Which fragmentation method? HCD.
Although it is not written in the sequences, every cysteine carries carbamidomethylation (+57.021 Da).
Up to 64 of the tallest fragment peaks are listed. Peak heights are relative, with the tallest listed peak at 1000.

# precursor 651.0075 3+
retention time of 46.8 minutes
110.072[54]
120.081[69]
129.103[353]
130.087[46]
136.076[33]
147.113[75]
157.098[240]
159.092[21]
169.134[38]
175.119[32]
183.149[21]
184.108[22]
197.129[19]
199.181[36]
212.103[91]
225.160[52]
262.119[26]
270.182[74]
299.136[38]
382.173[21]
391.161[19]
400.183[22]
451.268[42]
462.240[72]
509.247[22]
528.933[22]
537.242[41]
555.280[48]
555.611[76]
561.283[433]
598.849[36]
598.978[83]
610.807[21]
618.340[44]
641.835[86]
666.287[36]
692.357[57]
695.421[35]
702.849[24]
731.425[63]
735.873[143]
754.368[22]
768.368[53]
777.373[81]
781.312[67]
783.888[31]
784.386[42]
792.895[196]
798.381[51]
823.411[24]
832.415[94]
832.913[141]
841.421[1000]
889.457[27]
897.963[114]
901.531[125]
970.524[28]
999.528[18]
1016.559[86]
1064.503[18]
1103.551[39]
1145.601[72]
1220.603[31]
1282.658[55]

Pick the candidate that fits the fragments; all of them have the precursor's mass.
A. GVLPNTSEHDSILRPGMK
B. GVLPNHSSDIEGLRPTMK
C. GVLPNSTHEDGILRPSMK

Answer C: GVLPNSTHEDGILRPSMK. Matched b and y ions by option: 12 for A, 8 for B and 18 for C.

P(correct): 0.99
Peak identities:
m/z 841.421: y15++
m/z 561.283: y15+++
m/z 129.103: a2+
m/z 157.098: b2+
m/z 792.895: y14++
m/z 735.873: y13++
m/z 832.913: y15-NH3++
m/z 901.531: y8+
m/z 897.963: y16++
m/z 832.415: y15-H2O++
m/z 212.103: PN internal
m/z 1016.559: y9+
m/z 641.835: y11++
m/z 598.978: y16+++
m/z 147.113: y1+
m/z 270.182: b3+
m/z 462.240: y4+
m/z 1145.601: y10+
m/z 731.425: y6+
m/z 692.357: y12++
m/z 1282.658: y11+
m/z 110.072: immonium H
m/z 130.087: y1-NH3+
m/z 618.340: y5+
m/z 784.386: y14-NH3++
m/z 451.268: y8++
m/z 537.242: PNSTH internal
m/z 299.136: PNS internal
m/z 666.287: PNSTHE internal
m/z 783.888: y14-H2O++
m/z 1220.603: b12+
m/z 889.457: y16-NH3++
m/z 184.108: PN-CO internal
m/z 400.183: PNST internal
m/z 999.528: y9-NH3+